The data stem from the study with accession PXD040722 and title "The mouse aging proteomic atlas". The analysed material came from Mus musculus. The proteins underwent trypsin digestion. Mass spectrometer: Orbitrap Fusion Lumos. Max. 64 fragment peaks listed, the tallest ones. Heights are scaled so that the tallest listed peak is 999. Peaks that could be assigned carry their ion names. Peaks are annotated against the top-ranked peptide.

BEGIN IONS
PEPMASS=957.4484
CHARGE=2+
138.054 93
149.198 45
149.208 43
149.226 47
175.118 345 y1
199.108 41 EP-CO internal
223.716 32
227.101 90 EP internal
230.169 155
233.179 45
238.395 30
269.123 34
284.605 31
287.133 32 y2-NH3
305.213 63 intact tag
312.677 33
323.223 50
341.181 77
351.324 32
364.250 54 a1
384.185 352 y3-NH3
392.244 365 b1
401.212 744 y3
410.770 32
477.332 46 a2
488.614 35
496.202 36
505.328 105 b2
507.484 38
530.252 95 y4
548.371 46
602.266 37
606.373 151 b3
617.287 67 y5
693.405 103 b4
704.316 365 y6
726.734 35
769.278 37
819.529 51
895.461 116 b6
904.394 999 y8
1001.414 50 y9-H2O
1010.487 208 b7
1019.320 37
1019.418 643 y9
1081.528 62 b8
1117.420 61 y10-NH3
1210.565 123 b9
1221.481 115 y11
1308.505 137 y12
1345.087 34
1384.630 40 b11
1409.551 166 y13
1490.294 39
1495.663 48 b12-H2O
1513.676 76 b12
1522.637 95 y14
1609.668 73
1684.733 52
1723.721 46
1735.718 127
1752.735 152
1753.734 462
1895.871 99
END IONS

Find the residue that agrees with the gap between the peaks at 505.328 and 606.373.
The gap equals 101.045 and corresponds to threonine (T), which has a residue mass of 101.048.

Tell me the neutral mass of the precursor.
1912.882 Da, the result of (m/z minus 1.00728) times 2.

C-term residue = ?
The residue is arginine (R).

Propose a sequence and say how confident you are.
[TMTpro]-SLTSSDDAESSEPER
Posterior probability: 99%

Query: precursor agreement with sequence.
Taking 957.4484 as the calculated m/z, the error equals 0.0 ppm.

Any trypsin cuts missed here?
Missed cleavages: none.

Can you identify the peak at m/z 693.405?
m/z 693.405 is labelled b4, which refers to the first 4 residues (SLTS), charge 1+.

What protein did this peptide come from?
Biorientation of chromosomes in cell division protein 1-like 1 (Bod1l, E9Q6J5), residues 2888 to 2902.